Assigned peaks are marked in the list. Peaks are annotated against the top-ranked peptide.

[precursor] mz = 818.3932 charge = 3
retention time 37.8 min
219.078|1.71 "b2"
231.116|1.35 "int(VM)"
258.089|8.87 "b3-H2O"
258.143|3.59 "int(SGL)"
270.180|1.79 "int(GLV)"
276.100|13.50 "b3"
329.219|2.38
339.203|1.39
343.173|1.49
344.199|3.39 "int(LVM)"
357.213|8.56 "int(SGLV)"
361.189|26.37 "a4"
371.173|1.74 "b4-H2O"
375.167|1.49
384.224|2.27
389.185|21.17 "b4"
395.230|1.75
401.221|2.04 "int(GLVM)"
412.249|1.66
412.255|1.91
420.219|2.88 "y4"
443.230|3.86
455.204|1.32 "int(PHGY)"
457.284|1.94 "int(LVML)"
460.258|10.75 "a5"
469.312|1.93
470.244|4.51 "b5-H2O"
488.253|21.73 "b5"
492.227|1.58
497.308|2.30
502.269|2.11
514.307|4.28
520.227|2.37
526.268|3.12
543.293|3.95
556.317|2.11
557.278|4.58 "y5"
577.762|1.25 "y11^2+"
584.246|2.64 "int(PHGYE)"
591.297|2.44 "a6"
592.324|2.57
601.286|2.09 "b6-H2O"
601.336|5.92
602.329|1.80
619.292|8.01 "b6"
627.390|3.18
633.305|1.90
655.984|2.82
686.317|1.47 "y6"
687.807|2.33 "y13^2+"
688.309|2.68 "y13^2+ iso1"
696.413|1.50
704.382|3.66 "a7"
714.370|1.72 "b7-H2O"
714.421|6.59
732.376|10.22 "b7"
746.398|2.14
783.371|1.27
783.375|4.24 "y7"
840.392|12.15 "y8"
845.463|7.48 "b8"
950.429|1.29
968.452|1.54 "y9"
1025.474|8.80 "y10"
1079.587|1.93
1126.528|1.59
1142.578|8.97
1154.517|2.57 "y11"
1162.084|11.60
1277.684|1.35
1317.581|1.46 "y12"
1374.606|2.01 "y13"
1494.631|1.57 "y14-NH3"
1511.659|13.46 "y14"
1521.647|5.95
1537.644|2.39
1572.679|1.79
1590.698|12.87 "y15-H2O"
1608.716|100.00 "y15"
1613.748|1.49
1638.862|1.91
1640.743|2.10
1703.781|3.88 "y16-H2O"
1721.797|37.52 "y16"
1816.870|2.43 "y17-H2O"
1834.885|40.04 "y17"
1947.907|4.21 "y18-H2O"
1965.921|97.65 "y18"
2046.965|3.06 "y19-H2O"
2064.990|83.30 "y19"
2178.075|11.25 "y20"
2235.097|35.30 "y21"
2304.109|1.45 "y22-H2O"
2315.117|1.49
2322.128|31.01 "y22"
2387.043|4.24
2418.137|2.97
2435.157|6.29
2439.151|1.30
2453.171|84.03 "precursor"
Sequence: MSGLVMLLPHGYEGQGPEHSSAR, probability 99%
PTMs: none; Theoretical neutral mass: 2452.1627 Da; Intensity explained: 86%; Bonds covered: 19 of 22; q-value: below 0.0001; Organism: Caulobacter vibrioides; Precursor neutral mass: 2452.158 Da; Order not shown by the fragments: S20-R23

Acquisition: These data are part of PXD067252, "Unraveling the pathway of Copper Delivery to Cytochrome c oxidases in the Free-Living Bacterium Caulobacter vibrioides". Biological source: Caulobacter vibrioides NA1000. The digesting enzyme was trypsin. The mass spectrometer was timsTOF Pro.